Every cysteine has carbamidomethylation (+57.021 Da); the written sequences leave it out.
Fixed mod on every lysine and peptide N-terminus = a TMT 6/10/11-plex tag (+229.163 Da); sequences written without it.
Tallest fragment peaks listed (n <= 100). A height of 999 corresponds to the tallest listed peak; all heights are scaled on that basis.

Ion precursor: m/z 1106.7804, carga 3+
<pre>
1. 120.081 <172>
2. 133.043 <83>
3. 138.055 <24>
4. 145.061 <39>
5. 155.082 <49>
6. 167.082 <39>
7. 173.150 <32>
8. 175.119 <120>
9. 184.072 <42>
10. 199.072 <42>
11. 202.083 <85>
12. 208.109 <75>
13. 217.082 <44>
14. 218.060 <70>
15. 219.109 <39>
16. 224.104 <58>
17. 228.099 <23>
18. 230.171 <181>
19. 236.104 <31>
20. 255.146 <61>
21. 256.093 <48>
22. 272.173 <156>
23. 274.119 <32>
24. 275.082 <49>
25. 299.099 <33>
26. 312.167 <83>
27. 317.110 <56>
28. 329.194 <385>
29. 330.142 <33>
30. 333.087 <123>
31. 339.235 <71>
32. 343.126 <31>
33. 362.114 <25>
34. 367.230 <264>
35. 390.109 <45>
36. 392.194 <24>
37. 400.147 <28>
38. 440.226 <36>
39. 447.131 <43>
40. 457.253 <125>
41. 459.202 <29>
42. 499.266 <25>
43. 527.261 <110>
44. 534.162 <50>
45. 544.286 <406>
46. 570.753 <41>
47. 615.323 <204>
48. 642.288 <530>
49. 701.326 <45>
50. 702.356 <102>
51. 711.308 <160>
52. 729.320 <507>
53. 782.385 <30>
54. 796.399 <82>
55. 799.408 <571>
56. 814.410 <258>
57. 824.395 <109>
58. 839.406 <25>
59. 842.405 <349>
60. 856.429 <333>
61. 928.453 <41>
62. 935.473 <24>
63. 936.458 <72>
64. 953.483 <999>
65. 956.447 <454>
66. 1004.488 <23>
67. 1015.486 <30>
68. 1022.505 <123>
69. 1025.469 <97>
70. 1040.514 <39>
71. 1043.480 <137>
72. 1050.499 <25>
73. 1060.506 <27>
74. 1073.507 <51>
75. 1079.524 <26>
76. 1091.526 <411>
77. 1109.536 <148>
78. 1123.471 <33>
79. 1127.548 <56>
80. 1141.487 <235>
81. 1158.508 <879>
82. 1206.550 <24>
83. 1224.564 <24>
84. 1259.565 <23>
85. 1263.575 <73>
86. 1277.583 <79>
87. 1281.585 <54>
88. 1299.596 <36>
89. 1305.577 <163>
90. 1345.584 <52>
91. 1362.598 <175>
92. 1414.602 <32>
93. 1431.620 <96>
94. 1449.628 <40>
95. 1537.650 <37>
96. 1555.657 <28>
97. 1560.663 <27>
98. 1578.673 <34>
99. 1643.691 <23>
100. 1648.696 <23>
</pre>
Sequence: HCDSINSDFGSESGGCGDSS[+79.9663]PGPSASQGPR, 0.60; or HCDSINSDFGSES[+79.9663]GGCGDSSPGPSASQGPR, 0.20; or HCDSINSDFGSESGGCGDS[+79.9663]SPGPSASQGPR, 0.20
Marked peaks (first sequence): 120.08 [F immonium], 133.04 [C(cam) immonium], 145.06 [int GS], 155.08 [int PG], 175.12 [y1], 184.07 [int NS-H2O], 199.07 [int SE-H2O], 202.08 [int NS], 217.08 [int SE], 218.06 [int GC], 230.17 [intact tag], 255.15 [y2-NH3], 272.17 [y2], 275.08 [int GGC], 299.10 [int NSD-H2O], 312.17 [y3-NH3], 317.11 [int NSD], 329.19 [y3], 333.09 [int CGD], 339.24 [a1], 362.11 [int SGGC], 367.23 [b1], 390.11 [int GCGD], 440.23 [y4-NH3], 457.25 [y4], 499.27 [a2], 527.26 [b2], 544.29 [y5], 570.75 [b8-H2O 2+], 615.32 [y6], 642.29 [b3], 701.33 [a4], 702.36 [y7], 711.31 [b4-H2O], 729.32 [b4], 782.39 [y8-NH3], 799.41 [y8], 814.41 [a5], 824.40 [b5-H2O], 839.41 [y9-NH3], 842.41 [b5], 856.43 [y9], 928.45 [a6], 935.47 [y10-H2O], 936.46 [y10-NH3], 953.48 [y10], 956.45 [b6], 1015.49 [a7], 1022.51 [y11-H3PO4], 1025.47 [b7-H2O], 1043.48 [b7], 1109.54 [y12-H3PO4], 1141.49 [b8-NH3], 1158.51 [b8], 1224.56 [y13-H3PO4], 1277.58 [a9], 1281.59 [y14-H3PO4], 1305.58 [b9], 1345.58 [b10-NH3], 1362.60 [b10], 1431.62 [b11-H2O], 1449.63 [b11], 1555.66 [y17-H3PO4], 1560.66 [b12-H2O], 1578.67 [b12]

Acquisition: Source organism: Homo sapiens. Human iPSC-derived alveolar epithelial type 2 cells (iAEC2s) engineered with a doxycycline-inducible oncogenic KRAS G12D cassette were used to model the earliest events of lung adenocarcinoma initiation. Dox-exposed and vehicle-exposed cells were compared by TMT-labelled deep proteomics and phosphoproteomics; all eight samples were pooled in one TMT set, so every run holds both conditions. Experimental condition: strain: iPSC line with NKX2-1 GFP and SFTPC tdTomato reporters; material: iPSC-derived alveolar epithelial type 2 cells; genotype: doxycycline-inducible KRAS G12D in AAVS1; extract: phosphopeptide enrichment; tmt mix: doxycycline vs vehicle. Digestion was done with trypsin. The measurements were made on Q Exactive HF-X. Fragment m/z values are singly charged equivalents where a charge could be assigned, and as recorded otherwise.